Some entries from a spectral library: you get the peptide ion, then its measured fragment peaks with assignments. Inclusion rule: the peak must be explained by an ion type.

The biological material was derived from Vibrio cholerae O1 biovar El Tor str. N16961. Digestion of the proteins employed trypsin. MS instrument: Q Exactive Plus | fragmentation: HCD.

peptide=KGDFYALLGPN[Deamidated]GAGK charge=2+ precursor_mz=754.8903
	120.080;47 [Imm-F]
	129.102;100 [y1-H2O+]
	130.086;23 [y1-NH3+]
	136.075;46 [Imm-Y]
	147.112;41 [y1+]
	186.122;11 [b2+]
	204.134;19 [y2+]
	301.151;13 [b3+]
	332.192;24 [y4+]
	382.174;27 [internal-FYA]
	544.275;16 [y6+]
	601.292;36 [y7+]
	682.313;51 [b6+]
	714.381;16 [y8+]
	745.883;12 [precursor-H2O++]
	746.379;13 [precursor-NH3++]
	795.404;18 [b7+]
	898.508;12 [y10+]
	908.490;15 [b8+]
	1323.641;16 [y13+]
Match confidence: good, 95%

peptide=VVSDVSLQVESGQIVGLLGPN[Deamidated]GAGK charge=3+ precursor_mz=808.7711
	129.101;10 [y1-H2O+]
	171.148;23 [a2+]
	185.164;7 [internal-IV-CO]
	186.086;9 [internal-GQ]
	199.142;12 [b2+]
	204.133;9 [y2+]
	213.156;8 [internal-IV]
	273.118;6 [internal-SGQ]
	332.190;27 [y4+]
	401.201;11 [b4+]
	402.161;8 [internal-ESGQ]
	447.217;10 [y5+]
	500.268;13 [b5+]
	544.268;38 [y6+]
	601.290;100 [y7+]
	714.372;43 [y8+]
	884.478;53 [y10+]
	983.541;29 [y11+]
	1328.655;11 [b13+]
Match confidence: firm, 99%